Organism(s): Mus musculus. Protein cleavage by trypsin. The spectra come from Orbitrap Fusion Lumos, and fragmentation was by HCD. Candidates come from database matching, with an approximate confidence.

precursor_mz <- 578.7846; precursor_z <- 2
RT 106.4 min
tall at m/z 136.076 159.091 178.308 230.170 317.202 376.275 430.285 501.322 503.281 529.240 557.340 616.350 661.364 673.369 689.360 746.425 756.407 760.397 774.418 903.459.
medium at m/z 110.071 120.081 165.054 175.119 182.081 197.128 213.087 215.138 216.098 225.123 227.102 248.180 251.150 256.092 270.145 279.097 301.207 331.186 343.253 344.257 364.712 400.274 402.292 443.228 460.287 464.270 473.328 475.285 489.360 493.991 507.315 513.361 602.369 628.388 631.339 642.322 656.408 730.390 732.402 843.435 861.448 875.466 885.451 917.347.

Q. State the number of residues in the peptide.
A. Its length is 7 residues.

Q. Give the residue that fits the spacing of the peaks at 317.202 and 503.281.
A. The gap equals 186.079 and corresponds to tryptophan (W), which has a residue mass of 186.079.

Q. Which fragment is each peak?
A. imm. Y at 136.076, imm. W at 159.091, y1 at 182.081, cleaved tag at 230.170, y2-17 at 279.097, b1 at 317.202, a2 at 475.285, b2 at 503.281, a3 at 661.364, b3 at 689.360, a4 at 732.402, b4 at 760.397, b5-18 at 843.435, b5 at 861.448

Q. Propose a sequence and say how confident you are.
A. {"(+229.16)-SWWATNY": 0.98}

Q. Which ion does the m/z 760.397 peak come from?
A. That's b4 at m/z 760.397, in other words the first 4 residues (SWWA), charge 1+.

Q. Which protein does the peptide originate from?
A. Carnitine O-palmitoyltransferase 1, liver isoform (Cpt1a, P97742), residues 225 to 231; the same sequence is also encoded elsewhere (other genes: 1).

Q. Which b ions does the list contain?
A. b1, b2, b3, b4 and b5.

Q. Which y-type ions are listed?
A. y1.